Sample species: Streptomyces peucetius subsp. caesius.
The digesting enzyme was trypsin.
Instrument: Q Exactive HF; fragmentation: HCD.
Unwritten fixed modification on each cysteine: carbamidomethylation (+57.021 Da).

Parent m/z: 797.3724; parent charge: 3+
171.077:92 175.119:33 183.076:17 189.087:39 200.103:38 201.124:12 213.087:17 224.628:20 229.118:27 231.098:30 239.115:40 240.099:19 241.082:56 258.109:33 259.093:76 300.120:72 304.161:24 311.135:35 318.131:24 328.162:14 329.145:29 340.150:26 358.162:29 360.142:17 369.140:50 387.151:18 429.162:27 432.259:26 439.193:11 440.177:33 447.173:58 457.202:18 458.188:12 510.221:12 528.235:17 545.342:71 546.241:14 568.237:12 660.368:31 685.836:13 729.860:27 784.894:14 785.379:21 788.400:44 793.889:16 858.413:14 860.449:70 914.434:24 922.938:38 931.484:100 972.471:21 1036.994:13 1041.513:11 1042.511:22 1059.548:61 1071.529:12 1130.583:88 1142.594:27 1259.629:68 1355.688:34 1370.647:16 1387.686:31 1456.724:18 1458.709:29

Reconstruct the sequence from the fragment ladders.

Precursor neutral mass is 2389.095 Da (m/z 797.3724, charge state 3+).

y ions, from the C-terminus, starting at water plus a proton (19.018):
y1 175.119: +156.101 = R
y2 304.161: +129.042 = E
y3 432.259: +128.098 = K
y4 545.342: +113.083 = L/I
y5 660.368: +115.026 = D
y7 860.449: +200.081 = possibly A + E (order not shown)
y8 931.484: +71.035 = A
y9 1059.548: +128.064 = Q
y10 1130.583: +71.035 = A
y11 1259.629: +129.046 = E
y12 1387.686: +128.057 = Q
y13 1458.709: +71.023 = A
Final y -> MH+: 931.39 = a gap, left open

Here is the b series, read from the N-terminus and starting from a proton (1.007):
b2 189.087: +188.080 = possibly G + M, or S + T (order not shown)
b3 318.131: +129.044 = E
b4 447.173: +129.042 = E
b5 546.241: +99.068 = V

Across the two ladders, b 546.241 to the complement of y 1458.709: 386.16 = a gap, left open

Together the steps give (188.080 Da)EEV(386.16 Da)AQEAQA(200.081 Da)DLKER, with each open stretch written as its mass. L is written for L/I.

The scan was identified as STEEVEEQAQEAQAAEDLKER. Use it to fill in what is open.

188.080 = ST (calculated 188.080)
386.16 = EEQ (calculated 386.144)
200.081 = AE (calculated 200.080)
Its calculated mass is 2389.088 Da, and the precursor gives 2389.095.

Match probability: 99%
Peak identities: b2-H2O 171.077, y1 175.119, b2 189.087, int. QA 200.103, int. EV-CO 201.124, int. TE-H2O 213.087, int. EV 229.118, int. TE 231.098, int. EQ-H2O 240.099, int. EE-H2O 241.082, int. EQ 258.109, int. EE 259.093, b3-H2O 300.120, y2 304.161, int. EQA-H2O 311.135, b3 318.131, int. QAQ 328.162, int. EQA 329.145, int. EEV-H2O 340.150, int. EEV 358.162, int. TEE 360.142, int. EEQ-H2O 369.140, int. EEQ 387.151, b4-H2O 429.162, y3 432.259, b4 447.173, int. EQAQ 457.202, int. EEQA 458.188, b5-H2O 528.235, y4 545.342, b5 546.241, y5 660.368, y12-NH3 2+ 685.836, y13 2+ 729.860, y14-H2O 2+ 784.894, y14-NH3 2+ 785.379, y14 2+ 793.889, y15 2+ 858.413, y7 860.449, y16-NH3 2+ 914.434, y16 2+ 922.938, y8 931.484, y17 2+ 972.471, y18 2+ 1036.994, y9-NH3 1042.511, y9 1059.548, y10 1130.583, y11 1259.629, y12-NH3 1370.647, y12 1387.686, y13 1458.709